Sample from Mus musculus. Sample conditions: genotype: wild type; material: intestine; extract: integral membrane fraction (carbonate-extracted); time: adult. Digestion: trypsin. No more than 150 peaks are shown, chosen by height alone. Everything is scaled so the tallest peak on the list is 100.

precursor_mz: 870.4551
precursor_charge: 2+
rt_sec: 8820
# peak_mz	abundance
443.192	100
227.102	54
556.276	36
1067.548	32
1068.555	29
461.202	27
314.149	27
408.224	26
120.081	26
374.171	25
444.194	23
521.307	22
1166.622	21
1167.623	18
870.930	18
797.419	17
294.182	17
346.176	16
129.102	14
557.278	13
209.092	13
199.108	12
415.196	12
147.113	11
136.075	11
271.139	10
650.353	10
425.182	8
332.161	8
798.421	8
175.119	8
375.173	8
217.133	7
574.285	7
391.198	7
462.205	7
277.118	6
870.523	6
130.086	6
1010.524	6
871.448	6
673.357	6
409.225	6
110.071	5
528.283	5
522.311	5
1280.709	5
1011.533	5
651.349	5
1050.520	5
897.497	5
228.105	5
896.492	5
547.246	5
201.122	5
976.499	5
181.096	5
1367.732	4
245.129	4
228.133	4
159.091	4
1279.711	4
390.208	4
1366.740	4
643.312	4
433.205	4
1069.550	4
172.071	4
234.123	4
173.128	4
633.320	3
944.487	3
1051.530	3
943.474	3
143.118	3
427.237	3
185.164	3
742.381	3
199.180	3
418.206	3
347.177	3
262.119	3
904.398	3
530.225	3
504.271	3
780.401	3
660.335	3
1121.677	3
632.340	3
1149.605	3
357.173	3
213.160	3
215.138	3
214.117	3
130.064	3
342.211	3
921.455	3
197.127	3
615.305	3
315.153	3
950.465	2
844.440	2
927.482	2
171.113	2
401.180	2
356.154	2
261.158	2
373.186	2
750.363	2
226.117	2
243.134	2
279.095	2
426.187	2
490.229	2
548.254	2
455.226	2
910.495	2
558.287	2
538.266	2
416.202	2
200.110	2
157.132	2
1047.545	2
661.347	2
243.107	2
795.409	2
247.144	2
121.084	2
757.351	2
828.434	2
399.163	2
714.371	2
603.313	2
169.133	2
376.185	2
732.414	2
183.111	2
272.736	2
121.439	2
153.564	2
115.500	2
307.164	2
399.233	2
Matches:
#1 (fo)-TPFSLVGNVFELNFK | 0.90
PTMs: formylation on the N-terminus | Molecular formula: C83H122N18O23 | Precursor mass error: +1.5 ppm | Matched intensity: 78% | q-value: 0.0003 | Protein match: Dolichyl-diphosphooligosaccharide--protein glycosyltransferase subunit 2 (Rpn2, Q9DBG6) | Location: 323-337 | Species: Mus musculus | Stretches of unproven order: T1-P2
Explained peaks:
y1	147.113
y2	294.182
y3	408.224
y4	521.307
y5	650.353
y6	797.419
y7	896.492
y8	1010.524
y9	1067.548
y10	1166.622
y11	1279.711
y12	1366.740
b2	227.102
b3	374.171
b4	461.202
b5	574.285
b6	673.357
y1-H2O	129.102
y1-NH3	130.086
y3-NH3	391.198
y5-H2O	632.340
y5-NH3	633.320
y6-NH3	780.401
y9-NH3	1050.520
y10-NH3	1149.605
b2-H2O	209.092
b4-H2O	443.192
b5-H2O	556.276
a2	199.108
a3	346.176
a4	433.205
int. GN	172.071
int. SL-CO	173.128
int. SL-H2O	183.111
int. LV-CO	185.164
int. SL	201.122
int. LV	213.160
int. NV	214.117
int. EL-CO	215.138
int. PF-CO	217.133
int. LN	228.133
int. NF-CO	234.123
int. EL	243.134
int. PF	245.129
int. VF	247.144
int. NF	262.119
int. VGN	271.139
int. FE	277.118
int. PFS-H2O	314.149
int. PFS	332.161
int. VFE	376.185
int. GNVF	418.206
int. NVFE	490.229
Imm-F	120.081
Imm-F iso1	121.084
a2 iso1	200.110
b2 iso1	228.105
int. PFS-H2O iso1	315.153
a3 iso1	347.177
b3 iso1	375.173
y3 iso1	409.225
b4-H2O iso1	444.194
b4 iso1	462.205
y4 iso1	522.311
b5-H2O iso1	557.278
y6 iso1	798.421
y7 iso1	897.497
y8 iso1	1011.533
y9-NH3 iso1	1051.530
y9 iso1	1068.555
y9 iso2	1069.550
y10 iso1	1167.623
y11 iso1	1280.709
y12 iso1	1367.732